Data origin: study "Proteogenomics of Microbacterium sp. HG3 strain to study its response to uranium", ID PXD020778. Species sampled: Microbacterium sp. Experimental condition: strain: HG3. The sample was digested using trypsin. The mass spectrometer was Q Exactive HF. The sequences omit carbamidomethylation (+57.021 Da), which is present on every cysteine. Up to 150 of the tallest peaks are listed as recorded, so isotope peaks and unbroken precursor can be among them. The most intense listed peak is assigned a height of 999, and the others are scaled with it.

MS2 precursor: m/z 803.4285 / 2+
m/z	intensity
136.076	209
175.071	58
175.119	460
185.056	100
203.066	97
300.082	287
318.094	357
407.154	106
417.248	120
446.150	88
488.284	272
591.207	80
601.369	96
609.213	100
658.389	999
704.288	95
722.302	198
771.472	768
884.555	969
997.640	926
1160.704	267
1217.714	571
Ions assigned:
175.119	y1
417.248	y3
488.284	y4
601.369	y5
658.389	y6
771.472	y7
884.555	y8
997.640	y9
1160.704	y10
1217.714	y11
203.066	b2
318.094	b3
446.150	b5
609.213	b6
722.302	b7
185.056	b2-H2O
300.082	b3-H2O
591.207	b6-H2O
704.288	b7-H2O
175.071	a2
407.154	DAGY internal
136.076	imm(Y)
Potential peptides:
#1 DSDAGYLLLGLALER	99%
Monoisotopic mass: 1604.8410 Da
Matched intensity: 100%